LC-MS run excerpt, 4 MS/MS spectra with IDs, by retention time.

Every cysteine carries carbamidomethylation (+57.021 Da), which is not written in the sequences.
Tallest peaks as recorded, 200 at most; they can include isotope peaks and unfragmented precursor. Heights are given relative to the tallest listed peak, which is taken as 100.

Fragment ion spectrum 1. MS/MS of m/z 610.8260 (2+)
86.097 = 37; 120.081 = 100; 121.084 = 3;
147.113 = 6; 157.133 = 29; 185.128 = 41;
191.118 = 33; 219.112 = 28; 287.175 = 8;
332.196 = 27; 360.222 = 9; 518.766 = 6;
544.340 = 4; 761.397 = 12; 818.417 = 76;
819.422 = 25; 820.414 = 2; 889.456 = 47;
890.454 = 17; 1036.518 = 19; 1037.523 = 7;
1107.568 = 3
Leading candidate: LAFAGGCALNVK - almost certain
Intensity explained: 98% | Protein: Carbamoyltransferase (PP_4944, Q88D83) | Measured neutral mass: 1219.637 Da | Order taken from the database: G6-C7, A8-L9, N10-V11
Peaks accounted for:
86.10  L/I immonium
120.08  F immonium
121.08  F immonium 13C
147.11  y1
157.13  a2
185.13  b2
191.12  internal AF-CO
219.11  internal AF
332.20  b3
360.22  y3
518.77  y10++
544.34  y5
761.40  y7
818.42  y8
819.42  y8 13C
889.46  y9
890.45  y9 13C
1036.52  y10
1037.52  y10 13C
1107.57  y11

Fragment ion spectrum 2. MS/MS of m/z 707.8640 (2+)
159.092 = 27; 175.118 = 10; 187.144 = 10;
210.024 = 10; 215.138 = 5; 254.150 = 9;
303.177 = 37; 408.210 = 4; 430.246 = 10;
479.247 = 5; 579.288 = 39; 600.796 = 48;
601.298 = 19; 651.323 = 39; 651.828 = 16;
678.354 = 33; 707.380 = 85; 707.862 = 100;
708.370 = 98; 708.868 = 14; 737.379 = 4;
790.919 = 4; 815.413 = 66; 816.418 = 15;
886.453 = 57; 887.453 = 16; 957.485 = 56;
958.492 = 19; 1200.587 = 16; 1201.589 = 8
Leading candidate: LTGWAAHVFEQR - almost certain
Intensity explained: 87% | Protein: Citrate synthase (prpC, Q88KF5) | Measured neutral mass: 1413.713 Da | Order taken from the database: G3-W4, F9-E10
Peaks accounted for:
159.09  W immonium
175.12  y1
187.14  a2
215.14  b2
254.15  b3-H2O
303.18  y2
408.21  y6++
479.25  y8++
579.29  y4
600.80  y10++
601.30  y10++ 13C
651.32  y11++
651.83  y11++ 13C
678.35  y5
707.86  precursor++
708.37  precursor++ 13C
708.87  precursor++ 13C2
815.41  y6
816.42  y6 13C
886.45  y7
887.45  y7 13C
957.49  y8
958.49  y8 13C
1200.59  y10
1201.59  y10 13C

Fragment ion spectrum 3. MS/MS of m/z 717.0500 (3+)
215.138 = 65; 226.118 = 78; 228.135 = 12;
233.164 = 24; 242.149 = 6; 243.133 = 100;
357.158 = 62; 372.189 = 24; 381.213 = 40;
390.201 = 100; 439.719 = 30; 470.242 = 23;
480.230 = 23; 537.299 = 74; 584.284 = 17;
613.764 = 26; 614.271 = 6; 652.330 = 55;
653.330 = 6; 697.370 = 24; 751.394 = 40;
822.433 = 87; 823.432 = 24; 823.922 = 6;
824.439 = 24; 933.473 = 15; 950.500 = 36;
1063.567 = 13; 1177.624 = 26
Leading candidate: ELFIPQMINLQAVDGVSFK - almost certain
Intensity explained: 90% | Protein: Uncharacterized protein (PP_1423, Q88MZ5) | Measured neutral mass: 2148.128 Da | Order taken from the database: E1-L2, P5-I8, G15-V16, S17-K19
Peaks accounted for:
215.14  a2
226.12  internal PQ
228.14  internal IN
242.15  internal LQ
243.13  b2
357.16  internal PQM
372.19  b3-H2O
381.21  y3
390.20  b3
470.24  internal IPQM
537.30  y5
584.28  internal PQMIN
652.33  y6
653.33  y6 13C
697.37  internal PQMINL
751.39  y7
822.43  y8
823.43  y8 13C
823.92  y15++
824.44  y8 13C2
933.47  y9-NH3
950.50  y9
1063.57  y10
1177.62  y11

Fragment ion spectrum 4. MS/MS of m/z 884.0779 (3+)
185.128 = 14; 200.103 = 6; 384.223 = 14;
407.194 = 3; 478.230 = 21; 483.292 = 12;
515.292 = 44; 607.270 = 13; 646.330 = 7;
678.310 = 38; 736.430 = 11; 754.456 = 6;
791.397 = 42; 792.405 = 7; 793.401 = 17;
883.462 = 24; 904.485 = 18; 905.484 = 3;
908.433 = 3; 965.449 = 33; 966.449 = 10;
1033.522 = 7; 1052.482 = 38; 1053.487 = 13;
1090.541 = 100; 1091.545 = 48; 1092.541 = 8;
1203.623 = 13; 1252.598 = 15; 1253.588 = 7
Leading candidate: M(ox)SIFFNEGDELVSLSGDFMPGVSR - highly likely
Intensity explained: 30% | Protein: Outer membrane protein assembly factor BamE (bamE, A0A2S3WIT7) | Measured neutral mass: 2649.212 Da | Order taken from the database: M1-V12, S13-L14, P20-R24
Peaks accounted for:
515.29  y5
646.33  y6
793.40  y7
908.43  y8
965.45  y9
966.45  y9 13C
1052.48  y10
1053.49  y10 13C
1252.60  y12

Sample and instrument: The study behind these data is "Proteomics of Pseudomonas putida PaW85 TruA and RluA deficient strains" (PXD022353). Species: Pseudomonas putida KT2440. Experimental condition: strain: PaW85 (KT2440 isogenic); material: whole cells; genotype: truA deletion; medium: M9 glucose + casamino acids; time: mid-log phase. Proteolysis: trypsin. Mass spectrometer: LTQ Orbitrap XL.